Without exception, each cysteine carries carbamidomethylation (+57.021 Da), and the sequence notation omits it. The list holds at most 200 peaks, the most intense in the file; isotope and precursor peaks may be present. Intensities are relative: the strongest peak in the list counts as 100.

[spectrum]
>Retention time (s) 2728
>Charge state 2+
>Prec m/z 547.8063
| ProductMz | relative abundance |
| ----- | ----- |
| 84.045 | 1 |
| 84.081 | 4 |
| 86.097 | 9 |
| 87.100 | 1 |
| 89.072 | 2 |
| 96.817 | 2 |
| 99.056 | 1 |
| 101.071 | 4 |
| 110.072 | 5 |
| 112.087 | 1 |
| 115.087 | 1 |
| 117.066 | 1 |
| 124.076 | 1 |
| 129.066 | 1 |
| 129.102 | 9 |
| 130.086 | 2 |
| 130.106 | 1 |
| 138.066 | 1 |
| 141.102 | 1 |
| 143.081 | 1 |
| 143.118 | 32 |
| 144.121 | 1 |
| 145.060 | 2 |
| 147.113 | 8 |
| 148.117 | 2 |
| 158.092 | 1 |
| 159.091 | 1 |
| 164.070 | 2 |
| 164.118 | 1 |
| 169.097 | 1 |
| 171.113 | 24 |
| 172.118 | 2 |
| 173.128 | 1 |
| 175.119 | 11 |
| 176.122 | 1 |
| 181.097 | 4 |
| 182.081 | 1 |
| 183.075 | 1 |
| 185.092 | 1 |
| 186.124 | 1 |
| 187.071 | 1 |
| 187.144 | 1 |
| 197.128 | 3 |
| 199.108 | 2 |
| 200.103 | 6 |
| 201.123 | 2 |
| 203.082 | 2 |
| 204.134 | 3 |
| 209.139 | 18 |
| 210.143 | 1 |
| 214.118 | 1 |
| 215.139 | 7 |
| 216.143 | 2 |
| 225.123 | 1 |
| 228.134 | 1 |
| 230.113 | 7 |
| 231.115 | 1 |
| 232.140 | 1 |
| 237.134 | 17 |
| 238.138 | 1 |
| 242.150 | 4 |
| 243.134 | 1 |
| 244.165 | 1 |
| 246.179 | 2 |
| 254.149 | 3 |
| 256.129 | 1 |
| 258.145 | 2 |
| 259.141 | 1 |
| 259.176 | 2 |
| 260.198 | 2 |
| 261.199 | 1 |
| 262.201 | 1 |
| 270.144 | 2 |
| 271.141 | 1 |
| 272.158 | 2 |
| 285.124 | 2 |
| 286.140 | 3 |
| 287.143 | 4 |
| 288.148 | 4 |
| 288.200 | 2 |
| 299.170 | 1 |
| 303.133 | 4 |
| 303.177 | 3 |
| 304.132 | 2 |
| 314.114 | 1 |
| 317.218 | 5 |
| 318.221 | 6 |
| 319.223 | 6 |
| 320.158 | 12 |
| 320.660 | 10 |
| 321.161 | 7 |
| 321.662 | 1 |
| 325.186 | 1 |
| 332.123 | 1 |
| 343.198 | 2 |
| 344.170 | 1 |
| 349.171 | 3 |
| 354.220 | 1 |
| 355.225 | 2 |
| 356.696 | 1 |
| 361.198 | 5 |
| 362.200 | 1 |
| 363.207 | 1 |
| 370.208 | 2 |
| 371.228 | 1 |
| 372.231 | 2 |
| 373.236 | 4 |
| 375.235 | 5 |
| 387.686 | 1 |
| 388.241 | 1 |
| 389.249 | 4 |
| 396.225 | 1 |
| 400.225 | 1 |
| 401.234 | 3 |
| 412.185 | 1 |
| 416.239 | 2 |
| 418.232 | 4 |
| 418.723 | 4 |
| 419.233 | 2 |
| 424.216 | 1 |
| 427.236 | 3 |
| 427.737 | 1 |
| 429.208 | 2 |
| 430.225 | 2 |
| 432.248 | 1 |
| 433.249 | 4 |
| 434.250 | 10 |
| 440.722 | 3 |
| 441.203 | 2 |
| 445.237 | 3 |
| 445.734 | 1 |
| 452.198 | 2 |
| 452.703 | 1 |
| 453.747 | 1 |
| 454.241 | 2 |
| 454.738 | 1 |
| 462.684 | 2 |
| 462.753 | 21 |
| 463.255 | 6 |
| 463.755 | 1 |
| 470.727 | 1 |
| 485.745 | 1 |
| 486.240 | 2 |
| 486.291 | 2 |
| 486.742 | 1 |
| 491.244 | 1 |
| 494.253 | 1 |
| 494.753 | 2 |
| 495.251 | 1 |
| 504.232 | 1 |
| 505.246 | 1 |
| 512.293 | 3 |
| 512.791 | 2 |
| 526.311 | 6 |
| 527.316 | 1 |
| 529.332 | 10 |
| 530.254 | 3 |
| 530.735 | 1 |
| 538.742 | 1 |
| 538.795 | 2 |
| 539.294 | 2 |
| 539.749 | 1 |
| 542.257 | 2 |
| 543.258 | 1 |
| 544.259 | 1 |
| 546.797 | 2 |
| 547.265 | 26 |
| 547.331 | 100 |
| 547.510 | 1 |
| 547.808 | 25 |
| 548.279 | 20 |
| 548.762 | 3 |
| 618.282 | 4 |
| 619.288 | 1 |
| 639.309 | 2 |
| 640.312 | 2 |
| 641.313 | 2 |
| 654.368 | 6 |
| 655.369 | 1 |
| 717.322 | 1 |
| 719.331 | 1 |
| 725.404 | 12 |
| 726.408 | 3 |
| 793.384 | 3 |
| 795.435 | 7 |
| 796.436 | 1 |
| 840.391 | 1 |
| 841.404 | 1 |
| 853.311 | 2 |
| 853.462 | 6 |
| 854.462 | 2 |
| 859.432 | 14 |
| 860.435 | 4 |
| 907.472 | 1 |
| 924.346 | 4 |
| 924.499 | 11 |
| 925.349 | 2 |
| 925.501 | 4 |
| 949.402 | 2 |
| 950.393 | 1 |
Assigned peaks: y1 175.12; y2 288.20; y3 389.25; y4 526.31; y5 654.37; y6 725.40; y6 2+ 363.21; y7 853.46; y7 2+ 427.24; y8 924.50; y8 2+ 462.75; y9 2+ 512.29; b2 171.11; b3 242.15; b4 370.21; y1-NH3 158.09; y7-H2O 2+ 418.23; y7-NH3 2+ 418.72; y8-NH3 907.47; y8-H2O 2+ 453.75; y8-NH3 2+ 454.24; b5-NH3 424.22; a2 143.12; precursor-NH3 2+ 539.29; precursor 2+ 547.81; AQA internal 271.14; VAQ internal 299.17; imm Q-NH3 84.05; imm L/I 86.10; imm Q 101.07; imm H 110.07; imm R-NH3 112.09; imm L/I iso1 87.10; a2 iso1 144.12; b2 iso1 172.12; y1 iso1 176.12; y7 2+ iso1 427.74; y8 2+ iso1 463.26; y8 2+ iso2 463.76; y9 2+ iso1 512.79; y4 iso1 527.32; y5 iso1 655.37; y6 iso1 726.41; y7 iso1 854.46; y8 iso1 925.50
What it could be:
  AVAQAQHTLR, probability 99%
Mass error: -1.1 ppm | Bonds covered: 9 of 9 | Neutral mass: 1093.598 Da | Residues the ladder does not order: none

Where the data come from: Sample conditions: organism: Synechococcus; treatment: uninfected. Proteins were digested with trypsin. Fragment spectra were generated by HCD and measured on Q Exactive.